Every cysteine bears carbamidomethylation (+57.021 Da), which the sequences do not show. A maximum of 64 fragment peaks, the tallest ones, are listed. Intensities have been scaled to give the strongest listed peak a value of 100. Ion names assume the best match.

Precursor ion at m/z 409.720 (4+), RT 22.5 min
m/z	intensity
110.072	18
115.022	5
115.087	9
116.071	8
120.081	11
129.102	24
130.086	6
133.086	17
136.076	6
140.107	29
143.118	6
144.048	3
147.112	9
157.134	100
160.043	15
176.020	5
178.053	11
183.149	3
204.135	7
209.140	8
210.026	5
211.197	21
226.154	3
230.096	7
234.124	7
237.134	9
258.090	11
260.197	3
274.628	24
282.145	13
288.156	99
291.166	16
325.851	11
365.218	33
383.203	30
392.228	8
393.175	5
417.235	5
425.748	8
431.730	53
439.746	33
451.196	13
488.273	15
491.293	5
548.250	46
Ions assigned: 110.072 H immonium, 129.102 y1-H2O, 130.086 y1-NH3, 147.112 y1, 204.135 y2, 209.140 a2, 237.134 b2, 274.628 y5^2, 291.166 y3, 325.851 b8^3, 383.203 b6^2, 439.746 b7^2, 451.196 y4, 488.273 b8^2, 548.250 y5
Proposed peptide: HVKREDIPIPCSGK
Estimated confidence: 99%
Monoisotopic mass: 1634.8563 Da
Share of listed intensity explained: 34%
Cleavages seen: 9 of 13
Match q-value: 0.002
Measured neutral mass: 1634.851 Da
Order not shown by the fragments: H1-V2, K3-D6

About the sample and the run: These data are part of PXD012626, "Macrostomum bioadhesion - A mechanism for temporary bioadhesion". The sample was taken from Macrostomum lignano. Footprint, tail tissue or PNA pull-down proteins reduced (DTT), alkylated (iodoacetamide), digested with trypsin, chymotrypsin, V8, LysC or LysN, ZipTip C18 cleanup; nano-HPLC C18 column coupled to Q Exactive. Experimental condition: strain: DV1; material: adhesive footprints. The digest was prepared with trypsin. Run on Q Exactive, fragmented with HCD.